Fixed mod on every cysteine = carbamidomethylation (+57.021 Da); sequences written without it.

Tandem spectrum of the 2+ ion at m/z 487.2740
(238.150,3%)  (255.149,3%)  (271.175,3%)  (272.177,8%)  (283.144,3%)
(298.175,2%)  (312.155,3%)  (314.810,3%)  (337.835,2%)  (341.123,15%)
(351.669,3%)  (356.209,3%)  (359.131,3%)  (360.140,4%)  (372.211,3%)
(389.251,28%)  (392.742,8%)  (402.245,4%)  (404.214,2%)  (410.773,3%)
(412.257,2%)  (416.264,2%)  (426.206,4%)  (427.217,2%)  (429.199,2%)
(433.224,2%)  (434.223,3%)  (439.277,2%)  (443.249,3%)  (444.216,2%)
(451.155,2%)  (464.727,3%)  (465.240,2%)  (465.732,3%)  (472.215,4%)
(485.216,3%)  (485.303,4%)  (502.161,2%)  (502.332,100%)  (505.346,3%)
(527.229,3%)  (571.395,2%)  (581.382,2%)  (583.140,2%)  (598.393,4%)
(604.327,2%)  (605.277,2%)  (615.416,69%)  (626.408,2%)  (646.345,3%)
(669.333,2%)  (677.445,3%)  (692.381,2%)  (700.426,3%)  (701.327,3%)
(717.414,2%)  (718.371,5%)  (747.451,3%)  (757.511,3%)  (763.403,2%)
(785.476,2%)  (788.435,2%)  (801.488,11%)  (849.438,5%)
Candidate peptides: {"GDWILTLR": "very strong, 99%"}
PTMs: none | Mass error: -6.0 ppm | Intensity explained: 63% | Cleavages seen: 4 of 7 | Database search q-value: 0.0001 | Organism: Caulobacter vibrioides | Measured neutral mass: 972.533 Da | Stretches of unproven order: G1-D2, T6-R8
Peak assignments:
  502.33 y(4)
  615.42 y(5)
  389.25 y(3)
  341.12 b(3)-H2O
  801.49 y(6)
  392.74 y(6)-NH3(2+)
  598.39 y(5)-NH3
  472.22 b(4)
  485.30 y(4)-NH3
  359.13 b(3)
  271.18 y(2)-NH3

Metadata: organism=Caulobacter vibrioides NA1000. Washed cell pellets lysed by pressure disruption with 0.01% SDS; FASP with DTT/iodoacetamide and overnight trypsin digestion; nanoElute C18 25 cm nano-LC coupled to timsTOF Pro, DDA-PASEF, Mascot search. Experimental condition: strain: NA1000; material: whole cells. Protease for the digest: trypsin. Measured on timsTOF Pro.